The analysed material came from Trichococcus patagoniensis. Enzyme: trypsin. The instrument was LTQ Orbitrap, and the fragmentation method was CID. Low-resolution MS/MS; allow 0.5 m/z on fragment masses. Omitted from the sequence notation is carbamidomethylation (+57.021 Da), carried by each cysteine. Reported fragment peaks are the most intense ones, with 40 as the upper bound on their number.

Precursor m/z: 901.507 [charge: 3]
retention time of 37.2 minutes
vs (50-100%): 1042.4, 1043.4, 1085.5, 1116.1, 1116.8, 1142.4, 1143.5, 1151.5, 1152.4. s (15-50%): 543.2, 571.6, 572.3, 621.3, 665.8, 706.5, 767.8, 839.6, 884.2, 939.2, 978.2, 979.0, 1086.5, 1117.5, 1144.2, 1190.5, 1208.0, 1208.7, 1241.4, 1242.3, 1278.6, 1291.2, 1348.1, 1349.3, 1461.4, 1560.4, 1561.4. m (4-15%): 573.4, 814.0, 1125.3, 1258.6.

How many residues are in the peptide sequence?
27 residues in total.

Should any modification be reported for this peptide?
No, none to report.

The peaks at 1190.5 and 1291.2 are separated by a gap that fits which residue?
Delta = 100.7; match: threonine (T) (residue mass 101.0).

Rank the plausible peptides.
{"DATLAFESNKLTGIVGPNGAGKSTLLK": "99%"}

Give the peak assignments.
1085.5 -> y11 | 1142.4 -> y12 | 571.6 -> y12²⁺ | 1241.4 -> y13 | 621.3 -> y13²⁺ | 706.5 -> y15²⁺ | 978.2 -> y20²⁺ | 1042.4 -> y21²⁺ | 1116.1 -> y22²⁺ | 1151.5 -> y23²⁺ | 767.8 -> y23³⁺ | 1208.0 -> y24²⁺ | 1258.6 -> y25²⁺ | 1190.5 -> b11 | 1291.2 -> b12 | 1461.4 -> b14 | 1560.4 -> b15 | 1278.6 -> b26²⁺ | 1125.3 -> y12-NH3 | 665.8 -> b13-H2O²⁺ | 543.2 -> y11²⁺ or y5-H2O | 1086.5 -> y11+i | 1143.5 -> y12+i | 1242.3 -> y13+i | 1561.4 -> b15+i

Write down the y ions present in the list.
y11, y12, y13, y15, y20, y21, y22, y23, y24 and y25.

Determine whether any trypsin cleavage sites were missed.
2: after K10 and K22.